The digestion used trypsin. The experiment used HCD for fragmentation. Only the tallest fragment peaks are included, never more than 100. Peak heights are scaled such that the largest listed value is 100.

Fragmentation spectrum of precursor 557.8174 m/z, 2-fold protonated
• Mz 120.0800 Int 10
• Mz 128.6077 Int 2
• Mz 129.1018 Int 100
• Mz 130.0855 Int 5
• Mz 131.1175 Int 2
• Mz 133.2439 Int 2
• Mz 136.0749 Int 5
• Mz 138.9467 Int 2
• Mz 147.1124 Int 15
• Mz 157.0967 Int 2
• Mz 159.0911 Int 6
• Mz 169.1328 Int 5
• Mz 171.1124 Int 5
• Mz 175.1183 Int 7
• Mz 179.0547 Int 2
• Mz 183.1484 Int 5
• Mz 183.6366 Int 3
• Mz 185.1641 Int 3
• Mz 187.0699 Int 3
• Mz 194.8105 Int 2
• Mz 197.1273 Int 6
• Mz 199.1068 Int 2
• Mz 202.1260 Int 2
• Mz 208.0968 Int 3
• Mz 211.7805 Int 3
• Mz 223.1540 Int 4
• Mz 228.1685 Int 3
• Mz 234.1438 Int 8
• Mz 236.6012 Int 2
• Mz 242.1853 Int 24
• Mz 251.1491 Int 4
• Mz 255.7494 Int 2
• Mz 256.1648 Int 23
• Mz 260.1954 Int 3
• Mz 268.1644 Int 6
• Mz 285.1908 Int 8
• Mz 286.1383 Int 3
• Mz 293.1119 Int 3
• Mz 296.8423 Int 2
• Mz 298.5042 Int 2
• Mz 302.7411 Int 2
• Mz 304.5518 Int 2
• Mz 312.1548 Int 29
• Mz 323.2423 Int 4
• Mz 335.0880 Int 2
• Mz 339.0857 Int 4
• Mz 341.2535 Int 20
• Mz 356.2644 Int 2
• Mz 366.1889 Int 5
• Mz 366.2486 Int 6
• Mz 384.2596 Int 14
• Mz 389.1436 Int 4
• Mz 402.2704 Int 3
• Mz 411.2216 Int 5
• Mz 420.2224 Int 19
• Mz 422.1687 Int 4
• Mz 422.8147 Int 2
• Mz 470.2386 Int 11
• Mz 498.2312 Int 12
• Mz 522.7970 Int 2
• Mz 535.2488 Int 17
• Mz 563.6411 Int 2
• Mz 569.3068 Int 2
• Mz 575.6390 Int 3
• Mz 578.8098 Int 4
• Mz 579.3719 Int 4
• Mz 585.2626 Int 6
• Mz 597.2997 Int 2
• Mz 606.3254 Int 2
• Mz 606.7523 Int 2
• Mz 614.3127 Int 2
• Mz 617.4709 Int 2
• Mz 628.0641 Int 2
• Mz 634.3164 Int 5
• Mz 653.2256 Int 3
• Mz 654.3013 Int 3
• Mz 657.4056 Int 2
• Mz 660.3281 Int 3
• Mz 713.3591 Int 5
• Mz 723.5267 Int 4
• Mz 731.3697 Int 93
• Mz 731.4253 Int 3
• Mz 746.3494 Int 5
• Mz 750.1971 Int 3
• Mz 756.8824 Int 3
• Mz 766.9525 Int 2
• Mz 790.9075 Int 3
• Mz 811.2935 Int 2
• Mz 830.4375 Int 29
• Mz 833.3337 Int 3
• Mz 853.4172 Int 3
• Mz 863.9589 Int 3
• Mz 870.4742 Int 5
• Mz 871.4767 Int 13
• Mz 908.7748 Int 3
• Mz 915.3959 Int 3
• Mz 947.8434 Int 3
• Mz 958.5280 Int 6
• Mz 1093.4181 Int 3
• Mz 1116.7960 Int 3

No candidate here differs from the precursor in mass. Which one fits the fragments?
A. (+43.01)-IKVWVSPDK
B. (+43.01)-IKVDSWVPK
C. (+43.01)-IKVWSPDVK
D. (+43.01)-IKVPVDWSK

Best fit: D
Matched ions (b and y): 8 for A, 9 for B, 8 for C and 12 for D.

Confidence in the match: 0.99
Ion assignments:
* 129.1018 = a1
* 130.0855 = y1-NH3
* 147.1124 = y1
* 157.0967 = b1
* 159.0911 = W immonium
* 169.1328 = internal VP-CO
* 197.1273 = internal VP
* 228.1685 = internal KV
* 234.1438 = y2
* 268.1644 = b2-NH3
* 285.1908 = b2
* 312.1548 = internal PVD
* 356.2644 = a3
* 366.1889 = y6++
* 366.2486 = b3-H2O
* 384.2596 = b3
* 389.1436 = internal DWS
* 411.2216 = internal VPVD
* 420.2224 = y3
* 498.2312 = internal PVDW
* 535.2488 = y4
* 585.2626 = internal PVDWS
* 634.3164 = y5
* 713.3591 = y6-H2O
* 731.3697 = y6
* 830.4375 = y7
* 958.5280 = y8